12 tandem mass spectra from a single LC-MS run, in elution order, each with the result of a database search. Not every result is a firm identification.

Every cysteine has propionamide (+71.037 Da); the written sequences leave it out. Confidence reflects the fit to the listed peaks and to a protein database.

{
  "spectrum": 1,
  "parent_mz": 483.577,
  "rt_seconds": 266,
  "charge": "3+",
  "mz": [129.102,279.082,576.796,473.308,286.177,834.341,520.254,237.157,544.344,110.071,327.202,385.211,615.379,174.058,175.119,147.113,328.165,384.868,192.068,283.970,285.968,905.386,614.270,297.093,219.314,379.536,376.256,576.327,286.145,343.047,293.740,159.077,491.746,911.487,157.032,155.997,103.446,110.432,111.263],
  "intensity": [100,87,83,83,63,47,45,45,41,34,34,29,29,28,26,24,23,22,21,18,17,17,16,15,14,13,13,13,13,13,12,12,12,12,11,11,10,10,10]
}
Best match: KTSAEDSDAAPTKK (90%)
Fragment matches: [(129.10, "y1-H2O"), (147.11, "y1"), (237.16, "y4 2+"), (327.20, "int PTK"), (376.26, "y3"), (473.31, "y4"), (544.34, "y5"), (614.27, "b6-H2O"), (615.38, "y6"), (834.34, "b8"), (905.39, "b9")]

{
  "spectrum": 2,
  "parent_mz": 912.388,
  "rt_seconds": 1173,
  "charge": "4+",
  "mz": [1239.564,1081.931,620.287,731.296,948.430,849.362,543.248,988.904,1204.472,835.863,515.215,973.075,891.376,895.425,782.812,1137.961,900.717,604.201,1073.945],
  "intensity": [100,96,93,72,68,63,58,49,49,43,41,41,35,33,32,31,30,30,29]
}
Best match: RQDDTDQGRQTENSTEDADCAPGHVEQNTSDR (90%)
Fragment matches: [(515.22, "b4"), (543.25, "y9 2+"), (620.29, "y11 2+"), (731.30, "b6"), (835.86, "y15 2+"), (849.36, "y7"), (948.43, "y8"), (988.90, "b17 2+"), (1081.93, "b19 2+"), (1204.47, "b21 2+"), (1239.56, "y11")]

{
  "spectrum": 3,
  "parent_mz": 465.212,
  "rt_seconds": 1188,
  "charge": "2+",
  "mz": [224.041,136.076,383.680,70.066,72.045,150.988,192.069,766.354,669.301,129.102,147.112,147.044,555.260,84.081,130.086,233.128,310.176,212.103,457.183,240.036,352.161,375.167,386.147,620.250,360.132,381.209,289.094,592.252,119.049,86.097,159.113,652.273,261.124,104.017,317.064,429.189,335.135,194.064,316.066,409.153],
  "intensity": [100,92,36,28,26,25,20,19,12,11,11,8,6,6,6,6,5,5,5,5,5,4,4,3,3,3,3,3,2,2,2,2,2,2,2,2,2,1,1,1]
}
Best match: YPNCAYK (99%)
Fragment matches: [(70.07, "immonium P"), (84.08, "immonium K-NH3"), (129.10, "y1-H2O"), (130.09, "y1-NH3"), (136.08, "immonium Y"), (147.11, "y1"), (212.10, "int PN"), (233.13, "a2"), (261.12, "b2"), (289.09, "int NC"), (310.18, "y2"), (360.13, "int NCA"), (375.17, "b3"), (381.21, "y3"), (383.68, "y6 2+"), (386.15, "int PNC"), (409.15, "int CAY"), (457.18, "int PNCA"), (555.26, "y4"), (592.25, "a5"), (620.25, "b5"), (652.27, "y5-NH3"), (669.30, "y5"), (766.35, "y6")]

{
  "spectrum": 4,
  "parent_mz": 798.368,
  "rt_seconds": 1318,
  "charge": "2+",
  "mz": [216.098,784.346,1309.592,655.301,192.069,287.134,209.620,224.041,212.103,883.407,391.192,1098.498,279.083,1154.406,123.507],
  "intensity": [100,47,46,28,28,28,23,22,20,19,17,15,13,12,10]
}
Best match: SQAPNNTVTYESER (90%)
Fragment matches: [(212.10, "int PN"), (216.10, "b2"), (287.13, "b3"), (391.19, "y3"), (655.30, "y11 2+"), (784.35, "y6"), (883.41, "y7"), (1098.50, "y9"), (1309.59, "y11")]

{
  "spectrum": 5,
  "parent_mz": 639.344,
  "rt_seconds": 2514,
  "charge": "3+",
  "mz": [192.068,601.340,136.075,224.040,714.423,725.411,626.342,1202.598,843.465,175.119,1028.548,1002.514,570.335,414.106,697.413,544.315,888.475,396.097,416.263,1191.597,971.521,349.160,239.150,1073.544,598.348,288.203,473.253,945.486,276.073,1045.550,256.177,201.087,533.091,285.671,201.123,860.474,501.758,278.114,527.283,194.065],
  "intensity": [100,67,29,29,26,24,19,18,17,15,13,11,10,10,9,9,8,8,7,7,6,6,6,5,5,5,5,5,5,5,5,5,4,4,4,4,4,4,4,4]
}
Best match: VRPCVVYGGAEIGQQIR (99%)
Fragment matches: [(136.08, "immonium Y"), (175.12, "y1"), (201.09, "int AE"), (239.15, "b2-NH3"), (256.18, "b2"), (278.11, "int YGG"), (288.20, "y2"), (416.26, "y3"), (473.25, "b8 2+"), (501.76, "b9 2+"), (527.28, "b4"), (544.32, "y4"), (598.35, "a5"), (601.34, "y5"), (626.34, "b5"), (697.41, "a6"), (714.42, "y6"), (725.41, "b6"), (843.47, "y7"), (860.47, "a7"), (888.48, "b7"), (945.49, "b8"), (971.52, "y9"), (1002.51, "b9"), (1028.55, "y10"), (1073.54, "b10"), (1191.60, "y11"), (1202.60, "b11")]

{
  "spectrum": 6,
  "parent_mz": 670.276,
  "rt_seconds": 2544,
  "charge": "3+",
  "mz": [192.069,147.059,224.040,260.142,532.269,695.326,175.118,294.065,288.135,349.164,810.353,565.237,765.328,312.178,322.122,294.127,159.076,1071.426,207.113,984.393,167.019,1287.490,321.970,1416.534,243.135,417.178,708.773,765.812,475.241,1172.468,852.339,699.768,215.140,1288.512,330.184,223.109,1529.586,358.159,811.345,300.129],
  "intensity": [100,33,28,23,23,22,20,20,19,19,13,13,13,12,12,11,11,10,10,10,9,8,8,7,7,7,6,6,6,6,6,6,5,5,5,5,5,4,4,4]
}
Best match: ASFCLEDTSCDYGYHR (99%)
Fragment matches: [(159.08, "b2"), (175.12, "y1"), (288.14, "b3-H2O"), (312.18, "y2"), (358.16, "int LED"), (417.18, "int CLE"), (475.24, "y3"), (532.27, "y4"), (695.33, "y5"), (699.77, "y11-H2O 2+"), (708.77, "y11 2+"), (765.33, "y12 2+"), (810.35, "y6"), (852.34, "y13 2+"), (984.39, "y7"), (1071.43, "y8"), (1172.47, "y9"), (1287.49, "y10"), (1416.53, "y11")]

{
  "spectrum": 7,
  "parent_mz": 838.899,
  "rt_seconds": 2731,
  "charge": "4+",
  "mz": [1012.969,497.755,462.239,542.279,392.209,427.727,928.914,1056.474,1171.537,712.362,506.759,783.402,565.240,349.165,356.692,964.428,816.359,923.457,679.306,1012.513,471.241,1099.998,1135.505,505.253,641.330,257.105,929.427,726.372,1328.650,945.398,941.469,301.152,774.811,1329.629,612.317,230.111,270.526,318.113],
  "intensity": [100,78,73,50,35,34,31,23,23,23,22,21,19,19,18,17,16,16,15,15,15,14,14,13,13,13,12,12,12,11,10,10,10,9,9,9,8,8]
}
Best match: RPAASSAAAASAAASSPAGGGGEAQELLEHCGVCR (99%)
Fragment matches: [(230.11, "int AAS"), (349.17, "y2"), (356.69, "b8 2+"), (392.21, "b9 2+"), (427.73, "b10 2+"), (462.24, "b11-H2O 2+"), (471.24, "b11 2+"), (497.76, "b12-H2O 2+"), (505.25, "y4"), (506.76, "b12 2+"), (542.28, "b13 2+"), (612.32, "b15-H2O 2+"), (641.33, "b7"), (679.31, "y5"), (712.36, "b8"), (783.40, "b9"), (816.36, "y6"), (923.46, "b11-H2O"), (928.91, "y17 2+"), (941.47, "b11"), (945.40, "y7"), (964.43, "y18 2+"), (1012.51, "b12"), (1012.97, "y19 2+"), (1056.47, "y20 2+"), (1100.00, "y21 2+"), (1135.51, "y22 2+"), (1328.65, "b16")]

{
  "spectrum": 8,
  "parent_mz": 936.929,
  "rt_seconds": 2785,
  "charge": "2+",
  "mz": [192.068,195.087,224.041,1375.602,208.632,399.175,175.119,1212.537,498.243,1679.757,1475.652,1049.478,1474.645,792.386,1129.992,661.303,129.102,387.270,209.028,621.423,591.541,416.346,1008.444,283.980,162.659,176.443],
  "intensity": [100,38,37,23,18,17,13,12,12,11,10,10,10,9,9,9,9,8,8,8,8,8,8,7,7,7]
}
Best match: HGGFVYYQEGCCLVR (99%)
Fragment matches: [(175.12, "y1"), (195.09, "b2"), (387.27, "y3"), (399.18, "b4"), (498.24, "b5"), (661.30, "b6"), (792.39, "y6"), (1049.48, "y8"), (1212.54, "y9"), (1375.60, "y10")]

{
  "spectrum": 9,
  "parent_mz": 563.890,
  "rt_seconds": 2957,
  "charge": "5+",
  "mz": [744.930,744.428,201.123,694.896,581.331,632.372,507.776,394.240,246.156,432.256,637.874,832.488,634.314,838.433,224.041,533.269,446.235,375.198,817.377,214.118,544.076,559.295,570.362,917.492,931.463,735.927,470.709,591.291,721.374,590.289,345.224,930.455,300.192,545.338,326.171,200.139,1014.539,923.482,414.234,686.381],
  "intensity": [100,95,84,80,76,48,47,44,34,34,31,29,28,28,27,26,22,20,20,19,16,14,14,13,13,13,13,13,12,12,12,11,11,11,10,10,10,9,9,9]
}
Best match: AQGLPVTCEVAPHHLFLNREDLER (60%); or none of these (40%)
Fragment matches: [(559.30, "y13 3+"), (721.37, "y11 2+"), (838.43, "y13 2+"), (923.48, "y15 2+"), (931.46, "y7")]

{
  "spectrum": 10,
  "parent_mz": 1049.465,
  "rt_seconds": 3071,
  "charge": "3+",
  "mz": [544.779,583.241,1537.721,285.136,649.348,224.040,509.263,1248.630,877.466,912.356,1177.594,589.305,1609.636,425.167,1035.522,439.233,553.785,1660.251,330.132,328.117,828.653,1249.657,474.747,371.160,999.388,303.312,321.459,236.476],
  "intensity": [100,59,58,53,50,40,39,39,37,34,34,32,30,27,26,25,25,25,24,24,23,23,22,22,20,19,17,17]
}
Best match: HFPPAVIDASAAASSDPDPDASPANDNAEEAP (90%)
Fragment matches: [(285.14, "b2"), (330.13, "int AEE"), (425.17, "int DPDP"), (439.23, "b8 2+"), (474.75, "b9 2+"), (509.26, "b10-H2O 2+"), (544.78, "b11-H2O 2+"), (553.79, "b11 2+"), (589.31, "b12 2+"), (649.35, "b6"), (877.47, "b8"), (912.36, "y9-H2O"), (1035.52, "b10"), (1177.59, "b12"), (1248.63, "b13"), (1537.72, "b16"), (1609.64, "y16")]

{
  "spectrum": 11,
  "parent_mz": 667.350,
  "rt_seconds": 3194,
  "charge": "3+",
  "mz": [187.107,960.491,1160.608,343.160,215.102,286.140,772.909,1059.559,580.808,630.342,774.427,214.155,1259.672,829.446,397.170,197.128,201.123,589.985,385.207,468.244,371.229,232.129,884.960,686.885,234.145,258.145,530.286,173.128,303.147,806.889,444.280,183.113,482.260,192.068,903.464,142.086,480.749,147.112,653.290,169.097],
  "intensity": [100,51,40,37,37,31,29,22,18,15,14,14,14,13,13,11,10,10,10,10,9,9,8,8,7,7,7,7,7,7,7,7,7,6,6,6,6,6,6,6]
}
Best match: DVQIGDIVTVGECRPLSK (99%)
Fragment matches: [(147.11, "y1"), (173.13, "int VT-CO"), (183.11, "int VT-H2O"), (187.11, "a2"), (201.12, "int VT"), (215.10, "b2"), (234.15, "y2"), (258.15, "int TVG"), (286.14, "int IGD"), (343.16, "b3"), (385.21, "int GDIV"), (444.28, "y4"), (480.75, "y8 2+"), (530.29, "y9 2+"), (580.81, "y10 2+"), (630.34, "y11 2+"), (686.89, "y12 2+"), (772.91, "y14 2+"), (774.43, "y6"), (829.45, "y15 2+"), (884.96, "y16-NH3 2+"), (903.46, "y7"), (960.49, "y8"), (1059.56, "y9"), (1160.61, "y10"), (1259.67, "y11")]

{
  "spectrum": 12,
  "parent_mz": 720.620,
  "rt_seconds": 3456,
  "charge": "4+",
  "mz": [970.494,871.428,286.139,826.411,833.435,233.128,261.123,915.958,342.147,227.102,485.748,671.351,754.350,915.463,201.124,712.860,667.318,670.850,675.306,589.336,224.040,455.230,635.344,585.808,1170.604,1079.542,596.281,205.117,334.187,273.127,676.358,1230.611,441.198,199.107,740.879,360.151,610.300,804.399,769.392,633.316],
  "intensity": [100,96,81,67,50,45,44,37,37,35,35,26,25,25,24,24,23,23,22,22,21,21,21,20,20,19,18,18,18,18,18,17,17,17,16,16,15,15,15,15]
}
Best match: GLDIPEVDLVVQSCPPKDVESYIHR (60%); or none of these (40%)
Fragment matches: [(286.14, "b3"), (610.30, "y15 3+"), (670.85, "y11 2+"), (671.35, "y11 2+ 13C"), (804.40, "y6")]
Probably co-isolated: TTQANKHIIVACEGNPYVPVHFDASV (4+), giving y2 205.12, y6 675.31, y8 871.43, y9 970.49, y11 1230.61

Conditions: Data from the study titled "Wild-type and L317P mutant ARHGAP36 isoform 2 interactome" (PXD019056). The sample was obtained from Mus musculus. Conditions of this sample: strain: NIH-3T3; material: fibroblast cells; treatment: retroviral transduction of ARHGAP36-LAP; time: 24 hours after transduction; medium: DMEM with 10% calf serum; extract: LAP tandem affinity purification (anti-GFP and S-protein beads), on-bead digest. Peptides were generated by digestion with trypsin.